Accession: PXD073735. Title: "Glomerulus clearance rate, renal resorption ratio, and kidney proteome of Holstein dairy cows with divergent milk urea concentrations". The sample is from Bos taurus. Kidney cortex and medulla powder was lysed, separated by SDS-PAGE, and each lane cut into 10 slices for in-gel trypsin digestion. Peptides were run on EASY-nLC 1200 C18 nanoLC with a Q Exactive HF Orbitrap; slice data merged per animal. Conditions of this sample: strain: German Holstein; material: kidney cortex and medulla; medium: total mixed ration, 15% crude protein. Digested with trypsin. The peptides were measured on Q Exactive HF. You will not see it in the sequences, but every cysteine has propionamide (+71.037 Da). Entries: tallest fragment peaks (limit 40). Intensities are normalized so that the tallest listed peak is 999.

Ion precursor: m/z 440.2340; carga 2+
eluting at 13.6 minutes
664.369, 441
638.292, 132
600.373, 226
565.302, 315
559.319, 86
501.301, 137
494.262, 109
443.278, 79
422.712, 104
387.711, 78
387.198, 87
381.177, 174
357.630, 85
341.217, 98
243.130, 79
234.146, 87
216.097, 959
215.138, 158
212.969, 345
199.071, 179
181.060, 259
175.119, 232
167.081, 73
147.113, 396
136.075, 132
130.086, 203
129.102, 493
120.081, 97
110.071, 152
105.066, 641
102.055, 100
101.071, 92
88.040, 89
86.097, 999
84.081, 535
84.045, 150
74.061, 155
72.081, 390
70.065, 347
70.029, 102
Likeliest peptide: SQVALM(ox)SK
Assignment confidence: 99%
Chemical formula: C36H66N10O13S | Precursor mass error: +0.3 ppm | Share of listed intensity explained: 62% | Bonds covered: 6 of 7 | Order not fixed by the main ion series: S1-Q2
Assigned peaks: 147.11 -> y1; 234.15 -> y2; 381.18 -> y3; 494.26 -> y4; 565.30 -> y5; 664.37 -> y6; 216.10 -> b2; 129.10 -> y1-H2O; 130.09 -> y1-NH3; 501.30 -> y5-CH4SO; 600.37 -> y6-CH4SO; 387.71 -> y7-H2O^2; 199.07 -> b2-NH3; 72.08 -> immonium V; 84.05 -> immonium Q-NH3; 84.08 -> immonium K-NH3; 86.10 -> immonium L/I; 101.07 -> immonium Q